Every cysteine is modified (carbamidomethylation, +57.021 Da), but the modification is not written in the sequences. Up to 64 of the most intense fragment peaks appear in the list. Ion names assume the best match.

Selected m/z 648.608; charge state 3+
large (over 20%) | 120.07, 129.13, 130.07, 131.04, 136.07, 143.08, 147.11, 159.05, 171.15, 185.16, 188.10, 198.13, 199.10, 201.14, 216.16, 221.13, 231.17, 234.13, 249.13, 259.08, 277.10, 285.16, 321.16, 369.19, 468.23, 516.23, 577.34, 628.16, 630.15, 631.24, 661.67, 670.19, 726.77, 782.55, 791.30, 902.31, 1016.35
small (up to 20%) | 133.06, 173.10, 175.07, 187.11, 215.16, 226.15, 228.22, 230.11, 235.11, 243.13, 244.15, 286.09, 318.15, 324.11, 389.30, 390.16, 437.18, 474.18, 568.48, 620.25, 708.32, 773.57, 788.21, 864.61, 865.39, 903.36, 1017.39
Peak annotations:
120.07,F immonium
129.13,y(1)-H2O+
147.11,y(1)+
159.05,W immonium
188.10,a(2)+
216.16,b(2)+
234.13,y(2)+
321.16,y(3)+
468.23,y(4)+
474.18,b(4)-H2O+
577.34,y(9)++
628.16,y(5)+
670.19,y(10)++
726.77,y(11)++
788.21,y(6)+
791.30,b(6)+ or y(12)++
902.31,y(7)+
1016.35,y(8)+
1017.39,y(8)+ 13C
Proposed peptide: NTFELWHNNCCFSSK, high
Modified residues: only the fixed ones | Monoisotopic mass: 1942.8091 Da | Intensity explained: 42% | Backbone bonds with an ion: 12 of 14 | Order not fixed by the main ion series: N1-T2, F3-E4

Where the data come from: organism=Plasmodium berghei anka. Conditions of this sample: strain: ANKA. The fragment scans are low resolution (about ±0.5 m/z).